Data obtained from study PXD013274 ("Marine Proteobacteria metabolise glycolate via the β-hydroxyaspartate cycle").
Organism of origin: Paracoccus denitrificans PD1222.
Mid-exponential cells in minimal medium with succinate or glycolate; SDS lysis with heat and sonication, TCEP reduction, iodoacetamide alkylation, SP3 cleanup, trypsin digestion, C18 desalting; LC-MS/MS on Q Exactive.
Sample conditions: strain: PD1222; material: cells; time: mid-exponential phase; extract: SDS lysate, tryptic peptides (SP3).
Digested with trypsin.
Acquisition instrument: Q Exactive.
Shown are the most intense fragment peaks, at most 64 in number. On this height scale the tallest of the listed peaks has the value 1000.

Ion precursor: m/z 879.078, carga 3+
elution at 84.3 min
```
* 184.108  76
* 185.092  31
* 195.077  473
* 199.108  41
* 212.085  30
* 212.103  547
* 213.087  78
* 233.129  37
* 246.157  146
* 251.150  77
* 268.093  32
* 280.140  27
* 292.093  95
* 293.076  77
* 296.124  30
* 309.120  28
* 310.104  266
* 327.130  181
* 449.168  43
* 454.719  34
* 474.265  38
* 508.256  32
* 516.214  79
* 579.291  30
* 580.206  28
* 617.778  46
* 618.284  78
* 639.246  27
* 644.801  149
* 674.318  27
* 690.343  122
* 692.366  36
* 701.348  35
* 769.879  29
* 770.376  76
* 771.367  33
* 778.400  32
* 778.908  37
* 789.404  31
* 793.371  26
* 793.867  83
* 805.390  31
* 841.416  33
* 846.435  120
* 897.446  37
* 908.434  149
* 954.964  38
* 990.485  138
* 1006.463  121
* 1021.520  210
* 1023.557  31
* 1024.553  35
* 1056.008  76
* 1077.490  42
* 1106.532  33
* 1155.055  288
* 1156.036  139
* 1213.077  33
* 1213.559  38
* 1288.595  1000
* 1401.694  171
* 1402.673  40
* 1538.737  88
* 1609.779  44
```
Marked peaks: 184.11 a2 | 185.09 internal-PD-CO | 195.08 b2-NH3 | 199.11 internal-PT | 212.10 b2 | 213.09 internal-PD | 246.16 y2 | 251.15 internal-HL | 280.14 internal-AAH | 309.12 b3-H2O | 310.10 b3-NH3 | 327.13 b3 | 474.27 y4 | 516.21 internal-PTMAD | 617.78 b12++ | 639.25 b6-NH3 | 644.80 y12++ | 674.32 b13++ | 690.34 y6 | 701.35 y13++ | 769.88 y14++ | 770.38 y22+++ | 771.37 b15-NH3++ | 789.40 y7 | 805.39 y15++ | 846.44 y8 | 897.45 y17++ | 954.96 y18++ | 990.49 y19++ | 1006.46 y9 | 1056.01 y20++ | 1077.49 y10 | 1106.53 y21++ | 1155.06 y22++ | 1288.60 y12 | 1401.69 y13 | 1538.74 y14 | 1609.78 y15
Ranked matches: {"NPDPTMADLAAHLPNAC[+57.0215]GVSEVEAR": "99%"}
Mods: carbamidomethylation on C17
Molecular formula: C109H175N33O39S2
Share of listed intensity explained: 77%
Source protein: Methyltransferase type 11 (Pden_2984, A1B6C3)
Position in protein: 154-178
Taxon: Paracoccus denitrificans
Precursor neutral mass: 2634.212 Da
Residues whose order the peaks leave open: N1-P2, L9-A10, P14-N15, S20-E21, V22-E23, A24-R25